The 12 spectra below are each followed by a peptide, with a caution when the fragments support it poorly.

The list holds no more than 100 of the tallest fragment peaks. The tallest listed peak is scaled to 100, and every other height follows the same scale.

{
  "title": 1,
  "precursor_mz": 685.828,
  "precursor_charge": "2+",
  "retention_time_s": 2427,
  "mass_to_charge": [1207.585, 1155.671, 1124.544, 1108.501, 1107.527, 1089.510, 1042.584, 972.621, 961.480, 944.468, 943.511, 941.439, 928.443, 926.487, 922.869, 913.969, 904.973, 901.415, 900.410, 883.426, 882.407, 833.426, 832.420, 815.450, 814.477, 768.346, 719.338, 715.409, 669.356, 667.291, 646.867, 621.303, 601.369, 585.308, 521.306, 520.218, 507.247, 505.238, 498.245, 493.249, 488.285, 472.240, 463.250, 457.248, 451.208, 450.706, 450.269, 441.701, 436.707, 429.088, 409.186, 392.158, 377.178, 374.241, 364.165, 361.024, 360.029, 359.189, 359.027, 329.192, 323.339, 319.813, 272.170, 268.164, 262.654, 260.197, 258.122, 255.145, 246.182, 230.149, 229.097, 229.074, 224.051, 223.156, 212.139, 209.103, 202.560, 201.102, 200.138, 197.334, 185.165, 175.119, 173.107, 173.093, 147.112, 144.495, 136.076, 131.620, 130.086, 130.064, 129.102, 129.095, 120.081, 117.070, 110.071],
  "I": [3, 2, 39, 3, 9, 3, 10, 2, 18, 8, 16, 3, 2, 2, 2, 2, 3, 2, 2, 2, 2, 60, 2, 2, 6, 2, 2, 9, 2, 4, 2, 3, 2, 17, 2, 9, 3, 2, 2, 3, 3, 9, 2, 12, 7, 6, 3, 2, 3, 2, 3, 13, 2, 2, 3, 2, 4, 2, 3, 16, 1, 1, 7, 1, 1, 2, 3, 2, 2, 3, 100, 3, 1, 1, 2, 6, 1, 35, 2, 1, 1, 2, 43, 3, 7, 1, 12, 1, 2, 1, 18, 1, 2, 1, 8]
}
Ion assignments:
* 229.097 = b2-H2O
* 833.426 = y7
* 1124.544 = y9
* 961.480 = y8
* 585.308 = y5
* 329.192 = y3
* 392.158 = b3-H2O
* 136.076 = imm Y
* 457.248 = y4
* 472.240 = y8-H2O++
* 520.218 = b4-H2O
* 1107.527 = y9-NH3
* 272.170 = y2
* 667.291 = b5-H2O
* 377.178 = internal QFT
* 505.238 = internal QFTQ
* 255.145 = y2-NH3
* 120.081 = imm F
* 175.119 = y1
Sequence: (ac)-FGYQFTQQGPR, probability 99%
PTMs: acetylation on the N-terminus | Formula: C63H87N17O18 | Calculated monoisotopic mass: 1369.6415 Da | Bond coverage: 8 of 10

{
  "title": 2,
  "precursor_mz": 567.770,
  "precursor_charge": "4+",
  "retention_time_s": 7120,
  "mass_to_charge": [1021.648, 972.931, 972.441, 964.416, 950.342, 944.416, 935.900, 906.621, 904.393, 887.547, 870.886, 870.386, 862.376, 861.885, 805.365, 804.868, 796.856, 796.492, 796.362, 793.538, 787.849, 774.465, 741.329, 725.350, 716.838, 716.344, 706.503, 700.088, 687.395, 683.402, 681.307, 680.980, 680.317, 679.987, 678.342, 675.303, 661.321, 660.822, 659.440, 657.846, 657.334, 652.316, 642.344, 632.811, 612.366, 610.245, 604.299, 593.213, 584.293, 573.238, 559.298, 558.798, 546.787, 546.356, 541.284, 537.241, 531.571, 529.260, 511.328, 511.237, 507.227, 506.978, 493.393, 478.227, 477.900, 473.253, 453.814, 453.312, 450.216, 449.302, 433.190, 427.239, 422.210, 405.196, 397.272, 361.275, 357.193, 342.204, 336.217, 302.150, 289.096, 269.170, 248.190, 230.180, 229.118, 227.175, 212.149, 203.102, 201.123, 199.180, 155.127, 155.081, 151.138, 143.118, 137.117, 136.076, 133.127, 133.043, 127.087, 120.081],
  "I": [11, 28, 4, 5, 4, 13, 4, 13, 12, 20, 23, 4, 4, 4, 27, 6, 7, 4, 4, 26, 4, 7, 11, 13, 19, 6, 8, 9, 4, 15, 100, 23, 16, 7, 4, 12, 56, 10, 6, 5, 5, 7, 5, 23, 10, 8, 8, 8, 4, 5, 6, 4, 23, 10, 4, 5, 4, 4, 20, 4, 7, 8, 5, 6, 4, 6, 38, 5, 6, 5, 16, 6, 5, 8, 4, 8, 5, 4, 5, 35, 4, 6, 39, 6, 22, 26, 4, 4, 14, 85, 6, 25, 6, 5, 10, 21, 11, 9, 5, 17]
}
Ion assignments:
* 681.307 = y19+++
* 199.180 = a2
* 661.321 = y13++
* 972.931 = y18++
* 805.365 = y15++
* 227.175 = b2
* 870.886 = y16++
* 546.787 = y10++
* 632.811 = y12++
* 716.838 = y14-NH3++
* 120.081 = imm F
* 944.416 = y17++
* 725.350 = y14++
* 133.043 = imm C(cam)
* 604.299 = y11++
* 652.316 = y13-H2O++
* 796.856 = y15-NH3++
* 473.253 = y9++
* 716.344 = y14-H2O++
* 964.416 = y18-NH3++
* 537.241 = y15+++
* 422.210 = y12+++
* 796.362 = y15-H2O++
* 511.237 = y19++++
* 862.376 = y16-NH3++
* 861.885 = y16-H2O++
* 935.900 = y17-NH3++
Sequence: IIPGFMC(cam)QGGDFTRPNGTGDK, probability 90%
PTMs: carbamidomethylation on C7 | Formula: C97H150N28O31S2 | Calculated monoisotopic mass: 2267.0463 Da | Bond coverage: 11 of 20

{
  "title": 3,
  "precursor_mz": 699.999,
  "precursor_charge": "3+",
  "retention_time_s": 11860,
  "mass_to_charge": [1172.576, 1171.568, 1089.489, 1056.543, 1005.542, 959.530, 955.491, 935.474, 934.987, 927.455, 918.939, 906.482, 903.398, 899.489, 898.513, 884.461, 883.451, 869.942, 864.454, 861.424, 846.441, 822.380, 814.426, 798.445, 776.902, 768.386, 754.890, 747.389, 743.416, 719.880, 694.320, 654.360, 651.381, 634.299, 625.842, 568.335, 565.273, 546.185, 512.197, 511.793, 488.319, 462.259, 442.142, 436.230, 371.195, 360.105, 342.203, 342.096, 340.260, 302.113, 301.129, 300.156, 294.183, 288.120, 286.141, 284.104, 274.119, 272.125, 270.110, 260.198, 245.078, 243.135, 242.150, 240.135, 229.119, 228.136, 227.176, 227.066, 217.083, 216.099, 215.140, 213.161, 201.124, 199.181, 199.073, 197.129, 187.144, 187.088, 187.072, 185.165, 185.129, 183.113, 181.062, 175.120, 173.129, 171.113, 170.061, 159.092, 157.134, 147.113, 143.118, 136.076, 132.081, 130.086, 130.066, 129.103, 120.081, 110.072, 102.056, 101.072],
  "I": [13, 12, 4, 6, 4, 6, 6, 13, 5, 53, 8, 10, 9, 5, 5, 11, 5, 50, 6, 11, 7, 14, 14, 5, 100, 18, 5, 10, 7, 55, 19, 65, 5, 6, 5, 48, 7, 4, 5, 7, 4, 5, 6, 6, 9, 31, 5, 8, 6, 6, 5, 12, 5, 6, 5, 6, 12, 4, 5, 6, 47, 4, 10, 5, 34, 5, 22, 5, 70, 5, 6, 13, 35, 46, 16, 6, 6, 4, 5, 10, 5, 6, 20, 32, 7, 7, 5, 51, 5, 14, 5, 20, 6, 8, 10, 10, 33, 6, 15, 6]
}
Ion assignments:
* 776.902 = y13++
* 217.083 = a2
* 654.360 = y11++
* 719.880 = y12++
* 927.455 = y15++
* 159.092 = imm W
* 869.942 = y14++
* 568.335 = y9++
* 245.078 = b2
* 201.124 = internal DI-CO
* 229.119 = internal DI
* 175.120 = y1
* 360.105 = b3
* 136.076 = imm Y
* 694.320 = parent-NH3+++
* 768.386 = y13-NH3++
* 102.056 = imm E
* 213.161 = internal IV
* 274.119 = internal DW-CO
* 861.424 = y14-NH3++
* 185.165 = internal IV-CO
* 906.482 = y7-NH3
* 342.096 = b3-H2O
* 918.939 = y15-NH3++
* 743.416 = y6-NH3
* 511.793 = y8++
* 197.129 = internal TL-H2O
* 187.144 = internal TL-CO
* 302.113 = internal DW
* 215.140 = internal TL
* 301.129 = internal WN
* 286.141 = internal GDI
* 462.259 = y7++
* 216.099 = internal TN
* 227.066 = b2-H2O
* 546.185 = b4
* 1005.542 = y8-NH3
Sequence: DEDWNMGDIVYTLTNRR, probability 99%
PTMs: none | Formula: C89H136N26O31S | Calculated monoisotopic mass: 2096.9586 Da | Bond coverage: 9 of 16

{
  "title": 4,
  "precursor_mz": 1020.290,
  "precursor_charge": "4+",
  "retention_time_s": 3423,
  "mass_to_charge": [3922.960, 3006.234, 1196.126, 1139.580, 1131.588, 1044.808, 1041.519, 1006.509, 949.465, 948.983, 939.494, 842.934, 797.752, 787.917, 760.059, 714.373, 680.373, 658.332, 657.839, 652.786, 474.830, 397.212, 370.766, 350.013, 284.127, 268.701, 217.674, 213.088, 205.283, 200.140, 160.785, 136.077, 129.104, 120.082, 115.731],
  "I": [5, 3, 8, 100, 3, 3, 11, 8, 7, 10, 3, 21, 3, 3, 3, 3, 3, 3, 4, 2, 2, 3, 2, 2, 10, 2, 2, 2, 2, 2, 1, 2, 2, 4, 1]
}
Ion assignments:
* 1139.580 = y19++
* 842.934 = y13++
* 1041.519 = y17++
* 948.983 = y15++
* 284.127 = b3
* 1196.126 = y20++
* 657.839 = b12++
* 120.082 = imm F
* 787.917 = b14++
* 397.212 = b4
* 797.752 = y20+++
* 760.059 = y19+++
* 680.373 = b7-H2O
* 136.077 = imm Y
* 213.088 = b2
Sequence: DPAITSILEKMDIFLLPVANPDGYVYTQTQNRLWR, probability 90%
PTMs: none | Formula: C186H289N47O54S | Calculated monoisotopic mass: 4077.1034 Da | Bond coverage: 10 of 34

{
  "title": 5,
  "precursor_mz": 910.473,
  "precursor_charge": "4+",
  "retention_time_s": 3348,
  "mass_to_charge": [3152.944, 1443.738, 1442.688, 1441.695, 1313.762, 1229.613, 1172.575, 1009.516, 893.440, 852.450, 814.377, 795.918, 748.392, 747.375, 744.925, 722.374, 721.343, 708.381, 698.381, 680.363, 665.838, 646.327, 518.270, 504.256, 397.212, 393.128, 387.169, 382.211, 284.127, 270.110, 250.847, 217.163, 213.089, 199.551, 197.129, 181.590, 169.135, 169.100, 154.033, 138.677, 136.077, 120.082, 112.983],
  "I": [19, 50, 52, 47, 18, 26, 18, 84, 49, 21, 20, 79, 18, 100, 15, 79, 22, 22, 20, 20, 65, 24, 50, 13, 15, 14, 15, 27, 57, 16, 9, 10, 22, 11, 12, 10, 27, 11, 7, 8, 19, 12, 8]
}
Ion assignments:
* 747.375 = y6
* 1009.516 = y8
* 722.374 = b13++
* 795.918 = b14++
* 665.838 = b12++
* 284.127 = b3
* 1442.688 = y12 13C
* 1443.738 = b13
* 518.270 = y4
* 1441.695 = y12
* 169.135 = internal PV-CO
* 382.211 = internal PVAN
* 1229.613 = y10
* 646.327 = y5
* 721.343 = y12++
* 213.089 = b2
* 852.450 = b15++
* 698.381 = b7
* 680.363 = b7-H2O
* 136.077 = imm Y
* 1172.575 = y9
* 270.110 = internal PDG
* 397.212 = b4
* 504.256 = internal KM(ox)DI
* 120.082 = imm F
* 197.129 = internal PV
* 169.100 = internal PA
Sequence: DPAITSILEKM(ox)DIFLLPVANPDGYVYTQTQNR, probability 90%
PTMs: oxidation on M11 | Formula: C163H256N40O52S | Calculated monoisotopic mass: 3637.8338 Da | Bond coverage: 15 of 31

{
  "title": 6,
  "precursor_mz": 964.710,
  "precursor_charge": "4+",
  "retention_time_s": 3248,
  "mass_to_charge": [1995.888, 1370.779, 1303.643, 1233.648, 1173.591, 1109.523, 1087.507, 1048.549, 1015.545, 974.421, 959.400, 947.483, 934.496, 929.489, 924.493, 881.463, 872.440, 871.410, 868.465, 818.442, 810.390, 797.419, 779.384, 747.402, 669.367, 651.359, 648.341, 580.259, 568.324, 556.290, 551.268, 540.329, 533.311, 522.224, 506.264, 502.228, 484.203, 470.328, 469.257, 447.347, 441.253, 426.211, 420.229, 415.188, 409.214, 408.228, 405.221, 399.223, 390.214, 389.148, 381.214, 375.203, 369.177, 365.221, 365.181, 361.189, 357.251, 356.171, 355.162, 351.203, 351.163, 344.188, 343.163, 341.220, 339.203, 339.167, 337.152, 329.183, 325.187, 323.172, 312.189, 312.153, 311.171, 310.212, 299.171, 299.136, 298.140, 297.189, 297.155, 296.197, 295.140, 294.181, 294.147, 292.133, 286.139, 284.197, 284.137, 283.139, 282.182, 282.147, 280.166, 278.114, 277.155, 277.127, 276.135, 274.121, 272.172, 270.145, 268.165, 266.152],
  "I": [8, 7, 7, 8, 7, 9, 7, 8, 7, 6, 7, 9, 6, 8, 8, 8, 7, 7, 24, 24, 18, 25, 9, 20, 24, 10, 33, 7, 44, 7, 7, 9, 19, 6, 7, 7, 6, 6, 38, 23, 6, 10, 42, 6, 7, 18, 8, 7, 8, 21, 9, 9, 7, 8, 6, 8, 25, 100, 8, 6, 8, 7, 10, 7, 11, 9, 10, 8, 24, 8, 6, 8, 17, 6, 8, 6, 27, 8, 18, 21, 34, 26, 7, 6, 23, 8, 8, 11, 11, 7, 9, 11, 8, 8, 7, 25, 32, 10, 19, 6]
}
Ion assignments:
* 356.171 = b3
* 568.324 = b5
* 420.229 = y3
* 469.257 = b4
* 648.341 = y5
* 797.419 = b7
* 868.465 = b8
* 818.442 = y7
* 669.367 = b6
* 286.139 = internal AVD
* 389.148 = internal DLC(cam)
* 747.402 = y6
* 533.311 = y4
* 311.171 = internal VTQ-H2O
* 651.359 = b6-H2O
* 540.329 = a5
* 947.483 = y8
* 1048.549 = y9
* 390.214 = b7-H2O++
* 329.183 = internal VTQ
* 929.489 = y8-H2O
* 1015.545 = b9
* 399.223 = b7++
Sequence: AHFLVTQAFDEDEKEN(deam)VEDAIELYTEAVDLC(cam)LK, probability 75%; alternatively AHFLVTQAFDEDEKENVEDAIELYTEAVDLC(cam)LK selected as M+1, probability 15%

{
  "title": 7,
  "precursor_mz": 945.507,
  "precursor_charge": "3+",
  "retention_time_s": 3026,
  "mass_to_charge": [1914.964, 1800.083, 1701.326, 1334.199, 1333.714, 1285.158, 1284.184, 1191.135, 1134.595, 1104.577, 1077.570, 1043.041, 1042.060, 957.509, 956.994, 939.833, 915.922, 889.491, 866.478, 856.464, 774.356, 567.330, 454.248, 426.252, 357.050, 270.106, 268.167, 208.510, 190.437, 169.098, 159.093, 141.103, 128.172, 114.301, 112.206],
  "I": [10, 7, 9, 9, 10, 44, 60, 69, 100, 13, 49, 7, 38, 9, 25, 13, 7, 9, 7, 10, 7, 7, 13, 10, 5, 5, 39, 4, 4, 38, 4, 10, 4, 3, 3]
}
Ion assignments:
* 1134.595 = y20++
* 1191.135 = y21++
* 1284.184 = y22++
* 1077.570 = y19++
* 268.167 = b3
* 169.098 = b2
* 1042.060 = y18++
* 956.994 = y16++
* 1104.577 = y10
* 454.248 = b4
* 939.833 = parent-NH3+++
* 426.252 = a4
* 141.103 = a2
* 1333.714 = y23++
* 889.491 = y8
* 567.330 = b5
* 159.093 = imm W
Sequence: PAVWLNAGIHSREWISQATAIWTAR, probability 90%
PTMs: none | Formula: C130H196N38O34 | Calculated monoisotopic mass: 2833.4776 Da | Bond coverage: 9 of 24

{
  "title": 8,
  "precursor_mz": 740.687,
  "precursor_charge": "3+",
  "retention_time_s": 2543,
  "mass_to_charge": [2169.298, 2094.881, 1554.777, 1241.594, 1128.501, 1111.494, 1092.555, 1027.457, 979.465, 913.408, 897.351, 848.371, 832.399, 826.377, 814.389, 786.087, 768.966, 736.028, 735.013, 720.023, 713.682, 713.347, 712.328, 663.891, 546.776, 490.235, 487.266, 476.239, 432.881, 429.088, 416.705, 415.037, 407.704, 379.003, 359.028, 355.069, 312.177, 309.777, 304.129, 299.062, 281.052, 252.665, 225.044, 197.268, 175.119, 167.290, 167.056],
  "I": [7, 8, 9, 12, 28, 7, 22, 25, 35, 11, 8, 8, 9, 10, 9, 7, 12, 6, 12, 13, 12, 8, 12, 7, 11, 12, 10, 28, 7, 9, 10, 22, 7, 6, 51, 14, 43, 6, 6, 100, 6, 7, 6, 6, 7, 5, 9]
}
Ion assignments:
* 312.177 = y2
* 979.465 = b9
* 1128.501 = y10
* 1027.457 = y9
* 1092.555 = b10
* 490.235 = b9++
* 712.328 = y6
* 735.013 = parent-NH3+++
* 1241.594 = y11
* 546.776 = b10++
* 913.408 = y8
* 487.266 = b5
* 416.705 = b8++
* 826.377 = y7
* 832.399 = b8
* 814.389 = b8-H2O
* 713.347 = b7-H2O
* 407.704 = b8-H2O++
* 1111.494 = y10-NH3
* 175.119 = y1
Sequence: SGSRVPM(ox)TFITNSNGEVDHR, probability 99%
PTMs: oxidation on M7 | Formula: C91H146N30O33S | Calculated monoisotopic mass: 2219.0389 Da | Bond coverage: 10 of 19

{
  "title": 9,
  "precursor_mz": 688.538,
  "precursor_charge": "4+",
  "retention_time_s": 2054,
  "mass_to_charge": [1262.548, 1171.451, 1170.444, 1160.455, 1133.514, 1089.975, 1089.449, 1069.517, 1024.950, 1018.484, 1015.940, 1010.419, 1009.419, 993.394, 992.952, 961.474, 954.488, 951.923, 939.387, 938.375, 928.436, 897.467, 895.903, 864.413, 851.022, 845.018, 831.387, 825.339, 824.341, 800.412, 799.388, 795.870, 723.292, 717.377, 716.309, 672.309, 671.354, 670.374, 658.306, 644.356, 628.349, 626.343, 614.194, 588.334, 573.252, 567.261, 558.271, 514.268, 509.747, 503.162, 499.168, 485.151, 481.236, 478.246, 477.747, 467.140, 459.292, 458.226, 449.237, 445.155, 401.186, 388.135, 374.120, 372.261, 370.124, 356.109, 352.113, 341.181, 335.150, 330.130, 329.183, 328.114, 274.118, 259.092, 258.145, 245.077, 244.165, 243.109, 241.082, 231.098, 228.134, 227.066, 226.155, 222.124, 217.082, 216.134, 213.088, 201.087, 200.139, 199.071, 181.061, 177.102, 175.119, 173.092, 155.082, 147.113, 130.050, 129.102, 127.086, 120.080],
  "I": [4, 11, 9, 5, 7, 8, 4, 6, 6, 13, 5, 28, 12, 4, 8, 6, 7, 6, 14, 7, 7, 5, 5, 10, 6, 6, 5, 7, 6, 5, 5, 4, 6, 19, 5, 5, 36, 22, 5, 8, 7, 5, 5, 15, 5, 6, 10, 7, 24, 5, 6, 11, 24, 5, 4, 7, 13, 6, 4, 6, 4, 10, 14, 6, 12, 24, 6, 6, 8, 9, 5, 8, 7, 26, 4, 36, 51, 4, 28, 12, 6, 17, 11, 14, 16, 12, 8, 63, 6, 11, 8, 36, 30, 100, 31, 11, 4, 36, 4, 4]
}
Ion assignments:
* 173.092 = a2
* 201.087 = b2
* 244.165 = y2
* 129.102 = y1-H2O
* 481.236 = y8++
* 356.109 = internal EED-H2O
* 509.747 = y9++
* 717.377 = y6
* 588.334 = y5
* 374.120 = internal EED
* 459.292 = y4
* 1018.484 = y9
* 370.124 = internal EEE-H2O
* 226.155 = y2-H2O
* 147.113 = y1
* 864.413 = y7
* 388.135 = internal EEE
* 330.130 = b3
* 992.952 = y18-CH4SO++
* 954.488 = y9-CH4SO
* 1133.514 = y10
* 458.226 = internal EEAK
* 445.155 = b4
* 951.923 = y17-NH3++
* 961.474 = y8
* 1024.950 = y18++
* 567.261 = y10++
* 851.022 = y22+++
* 1069.517 = y10-CH4SO
* 372.261 = y3
* 897.467 = y8-CH4SO
* 329.183 = internal EAK
* 799.388 = y15-CH4SO++
* 831.387 = y15++
* 503.162 = internal EEDE
* 478.246 = y9-CH4SO++ 13C
* 895.903 = y16++
* 800.412 = y7-CH4SO
* 1015.940 = y18-H2O++
* 477.747 = y9-CH4SO++
* 795.870 = y14++
* 449.237 = y8-CH4SO++
* 1262.548 = y11
Sequence: AEEDEEEEEAKEAEDGPM(ox)EESKPK, probability 99%
PTMs: oxidation on M18 | Formula: C110H171N27O53S | Calculated monoisotopic mass: 2750.1236 Da | Bond coverage: 18 of 23

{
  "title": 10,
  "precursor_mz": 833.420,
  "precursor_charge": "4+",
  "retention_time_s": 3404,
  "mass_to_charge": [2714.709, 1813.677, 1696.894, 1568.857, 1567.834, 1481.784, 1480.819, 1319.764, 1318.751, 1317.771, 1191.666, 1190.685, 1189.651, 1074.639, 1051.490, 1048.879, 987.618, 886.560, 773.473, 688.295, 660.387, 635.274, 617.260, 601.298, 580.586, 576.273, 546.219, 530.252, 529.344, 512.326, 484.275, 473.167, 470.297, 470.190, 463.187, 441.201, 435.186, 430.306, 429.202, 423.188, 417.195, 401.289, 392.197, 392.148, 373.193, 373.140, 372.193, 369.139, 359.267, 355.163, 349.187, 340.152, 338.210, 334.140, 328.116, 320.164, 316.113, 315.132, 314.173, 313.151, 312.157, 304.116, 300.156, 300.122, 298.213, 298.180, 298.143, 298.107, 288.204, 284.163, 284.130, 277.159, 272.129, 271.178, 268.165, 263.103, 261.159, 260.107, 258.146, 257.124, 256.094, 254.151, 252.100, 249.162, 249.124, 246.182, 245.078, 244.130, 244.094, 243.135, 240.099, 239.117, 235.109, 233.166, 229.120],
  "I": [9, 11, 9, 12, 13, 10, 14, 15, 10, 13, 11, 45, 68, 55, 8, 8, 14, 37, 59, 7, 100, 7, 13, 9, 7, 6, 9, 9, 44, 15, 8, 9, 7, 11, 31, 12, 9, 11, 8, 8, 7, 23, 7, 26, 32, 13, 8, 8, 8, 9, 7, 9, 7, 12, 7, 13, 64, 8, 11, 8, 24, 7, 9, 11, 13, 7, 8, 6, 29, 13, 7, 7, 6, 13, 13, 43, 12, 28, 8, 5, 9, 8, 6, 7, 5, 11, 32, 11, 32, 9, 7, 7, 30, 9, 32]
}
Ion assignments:
* 660.387 = y5
* 1189.651 = y10
* 316.113 = internal DEA
* 773.473 = y6
* 1074.639 = y9
* 529.344 = y4
* 886.560 = y7
* 373.193 = internal IMQ
* 463.187 = internal AFDE
* 288.204 = y2
* 392.148 = internal FDE
* 401.289 = y3
* 512.326 = y4-NH3
* 987.618 = y8
* 1480.819 = y12
* 271.178 = y2-NH3
* 1567.834 = y13
* 320.164 = b3
* 373.140 = internal NEE
* 1317.771 = y11
* 617.260 = b6-H2O
* 334.140 = internal AFD
* 314.173 = internal EAI
* 1696.894 = y14
* 546.219 = b5-H2O
* 435.186 = b4
* 429.202 = internal DEAI
* 635.274 = b6
* 304.116 = internal DST
* 298.107 = internal DEA-H2O
Sequence: TAFDEAIAELDTLNEESYKDSTLIMQLLR selected as M+1, probability 90%
PTMs: none | Formula: C145H233N35O52S | Calculated monoisotopic mass: 3328.6385 Da | Bond coverage: 16 of 28

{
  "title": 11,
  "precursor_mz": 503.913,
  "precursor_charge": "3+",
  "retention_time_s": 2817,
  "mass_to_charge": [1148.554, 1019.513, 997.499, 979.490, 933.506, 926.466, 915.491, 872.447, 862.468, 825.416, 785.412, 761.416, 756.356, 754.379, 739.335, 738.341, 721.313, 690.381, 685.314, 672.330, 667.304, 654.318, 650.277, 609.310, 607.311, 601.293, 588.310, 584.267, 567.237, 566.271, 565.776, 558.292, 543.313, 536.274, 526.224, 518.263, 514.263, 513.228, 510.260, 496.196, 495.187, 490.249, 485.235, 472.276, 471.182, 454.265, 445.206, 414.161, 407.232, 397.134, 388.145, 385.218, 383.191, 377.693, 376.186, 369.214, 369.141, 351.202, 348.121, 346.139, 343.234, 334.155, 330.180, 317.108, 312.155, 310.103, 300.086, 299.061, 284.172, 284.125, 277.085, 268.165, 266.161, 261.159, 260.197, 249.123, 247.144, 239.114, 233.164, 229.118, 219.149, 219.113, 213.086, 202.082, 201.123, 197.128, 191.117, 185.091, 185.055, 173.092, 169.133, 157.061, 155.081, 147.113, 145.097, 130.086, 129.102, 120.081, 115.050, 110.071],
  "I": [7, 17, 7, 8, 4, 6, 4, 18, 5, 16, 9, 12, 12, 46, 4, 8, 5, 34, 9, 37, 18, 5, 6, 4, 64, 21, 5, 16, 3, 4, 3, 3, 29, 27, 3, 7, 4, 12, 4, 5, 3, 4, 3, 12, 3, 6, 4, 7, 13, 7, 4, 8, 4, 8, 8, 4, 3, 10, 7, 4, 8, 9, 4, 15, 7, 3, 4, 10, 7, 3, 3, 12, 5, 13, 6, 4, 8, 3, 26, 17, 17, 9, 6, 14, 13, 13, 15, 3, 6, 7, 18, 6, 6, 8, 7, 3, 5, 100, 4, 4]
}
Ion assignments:
* 120.081 = imm F
* 607.311 = y5
* 754.379 = y6
* 690.381 = y6-CH4SO
* 543.313 = y5-CH4SO
* 536.274 = y4
* 169.133 = internal PV-CO
* 667.304 = b7-H2O
* 584.267 = b6
* 825.416 = y7
* 191.117 = internal AF-CO
* 317.108 = b3
* 202.082 = b2
* 407.232 = y3
* 197.128 = internal PV
* 513.228 = b5
* 268.165 = internal PVA
* 756.356 = b8
* 472.276 = y4-CH4SO
* 761.416 = y7-CH4SO
* 685.314 = b7
* 219.113 = internal AF
* 738.341 = b8-H2O
* 979.490 = y9-H2O
* 343.234 = y3-CH4SO
* 377.693 = y6++
* 147.113 = y1
* 414.161 = b4
* 518.263 = y4-H2O
* 397.134 = b4-NH3
* 348.121 = internal AEM(ox)
* 173.092 = internal AT
* 997.499 = y9
* 145.097 = internal AT-CO
* 312.155 = internal DPV
* 926.466 = y8
* 213.086 = internal DP
* 155.081 = internal AT-H2O
* 260.197 = y2
* 185.055 = b2-NH3
* 129.102 = y1-H2O
* 862.468 = y8-CH4SO
* 588.310 = y11-H2O++
* 369.214 = internal PVAT
* 490.249 = y9-H2O++
* 933.506 = y9-CH4SO
* 383.191 = internal DPVA
* 130.086 = y1-NH3
* 277.085 = internal EM(ox)
* 567.237 = b6-NH3
* 495.187 = internal FAEM(ox)
* 485.235 = a5
* 185.091 = internal DP-CO
Sequence: SNDPVATAFAEM(ox)LK, probability 99%
PTMs: oxidation on M12 | Formula: C65H104N16O23S | Calculated monoisotopic mass: 1508.7181 Da | Bond coverage: 12 of 13

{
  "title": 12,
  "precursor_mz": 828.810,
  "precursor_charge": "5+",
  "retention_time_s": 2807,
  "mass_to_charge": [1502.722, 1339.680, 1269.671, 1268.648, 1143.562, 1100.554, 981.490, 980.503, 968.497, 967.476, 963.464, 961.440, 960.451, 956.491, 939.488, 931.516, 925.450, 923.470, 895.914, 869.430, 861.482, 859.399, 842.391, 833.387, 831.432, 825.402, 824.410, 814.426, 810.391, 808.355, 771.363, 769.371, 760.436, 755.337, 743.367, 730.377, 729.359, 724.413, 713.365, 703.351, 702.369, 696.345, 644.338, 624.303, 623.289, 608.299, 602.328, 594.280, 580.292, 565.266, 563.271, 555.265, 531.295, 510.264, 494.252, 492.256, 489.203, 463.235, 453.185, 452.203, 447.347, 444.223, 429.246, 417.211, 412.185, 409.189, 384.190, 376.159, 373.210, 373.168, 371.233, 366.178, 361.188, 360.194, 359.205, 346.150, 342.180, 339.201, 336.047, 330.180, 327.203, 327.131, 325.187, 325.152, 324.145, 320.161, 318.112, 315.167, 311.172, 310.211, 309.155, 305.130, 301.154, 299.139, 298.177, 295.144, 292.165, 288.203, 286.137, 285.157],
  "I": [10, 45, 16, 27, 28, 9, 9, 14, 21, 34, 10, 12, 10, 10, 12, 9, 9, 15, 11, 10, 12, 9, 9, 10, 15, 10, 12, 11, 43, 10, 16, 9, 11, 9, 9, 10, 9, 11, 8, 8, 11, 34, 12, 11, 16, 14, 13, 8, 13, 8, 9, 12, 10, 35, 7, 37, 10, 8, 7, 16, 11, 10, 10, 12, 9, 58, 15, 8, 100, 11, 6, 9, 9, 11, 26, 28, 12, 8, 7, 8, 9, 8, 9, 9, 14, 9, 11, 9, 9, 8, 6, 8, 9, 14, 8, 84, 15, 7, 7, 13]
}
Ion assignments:
* 373.210 = y3
* 295.144 = b2
* 409.189 = b3
* 1339.680 = y11
* 492.256 = y4-H2O
* 510.264 = y4
* 696.345 = y5
* 1143.562 = y9
* 452.203 = internal QWH
* 923.470 = y7
* 980.503 = y8
* 285.157 = internal GVQ
* 417.211 = internal PVYG
* 644.338 = internal PVYGVQ
* 824.410 = y6
* 318.112 = internal MEG
* 360.194 = internal YPV
* 963.464 = y8-NH3
* 1502.722 = y12
* 361.188 = internal FNV
* 743.367 = y12-NH3++
* 563.271 = y9-H2O++
* 981.490 = y16-H2O++
* 320.161 = internal VYG
* 327.203 = internal NVL
Sequence: FFNVLTTNTDGKIEFISTMEGYKYPVYGVQWHPEK selected as M+1, probability 55%; alternatively FFNVLTTN(deam)TDGKIEFISTMEGYKYPVYGVQWHPEK, probability 30%

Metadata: The sample analysed here came from Homo sapiens. Enzyme: trypsin. The method of fragmentation was HCD.